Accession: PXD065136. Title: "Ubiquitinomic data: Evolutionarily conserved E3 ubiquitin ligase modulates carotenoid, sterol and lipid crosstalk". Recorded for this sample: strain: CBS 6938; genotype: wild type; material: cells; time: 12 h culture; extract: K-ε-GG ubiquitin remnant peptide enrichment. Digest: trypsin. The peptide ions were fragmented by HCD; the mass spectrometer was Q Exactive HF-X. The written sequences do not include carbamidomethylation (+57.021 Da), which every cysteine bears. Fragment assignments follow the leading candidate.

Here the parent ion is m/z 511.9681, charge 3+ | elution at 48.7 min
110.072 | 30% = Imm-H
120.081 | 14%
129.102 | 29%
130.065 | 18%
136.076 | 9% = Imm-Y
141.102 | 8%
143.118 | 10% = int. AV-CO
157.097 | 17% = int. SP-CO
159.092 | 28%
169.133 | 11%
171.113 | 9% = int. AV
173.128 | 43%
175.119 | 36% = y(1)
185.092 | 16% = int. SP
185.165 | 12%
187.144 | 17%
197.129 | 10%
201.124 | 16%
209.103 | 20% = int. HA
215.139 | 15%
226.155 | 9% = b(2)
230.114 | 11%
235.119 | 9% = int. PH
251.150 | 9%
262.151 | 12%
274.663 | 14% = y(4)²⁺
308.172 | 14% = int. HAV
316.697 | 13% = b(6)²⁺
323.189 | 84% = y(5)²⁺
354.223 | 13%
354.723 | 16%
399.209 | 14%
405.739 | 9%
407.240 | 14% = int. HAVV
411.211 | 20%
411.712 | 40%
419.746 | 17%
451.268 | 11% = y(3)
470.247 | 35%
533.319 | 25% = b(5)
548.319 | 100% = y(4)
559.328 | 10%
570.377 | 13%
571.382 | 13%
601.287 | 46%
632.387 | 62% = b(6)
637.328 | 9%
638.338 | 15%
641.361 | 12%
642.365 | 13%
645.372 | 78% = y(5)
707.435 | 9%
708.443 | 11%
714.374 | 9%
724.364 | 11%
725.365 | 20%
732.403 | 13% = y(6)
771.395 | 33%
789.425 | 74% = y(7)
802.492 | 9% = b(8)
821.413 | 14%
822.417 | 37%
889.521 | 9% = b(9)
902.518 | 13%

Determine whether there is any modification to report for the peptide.
The answer is no.

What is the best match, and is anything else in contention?
KPHAVVIGSPPLYR
Match probability: 0.99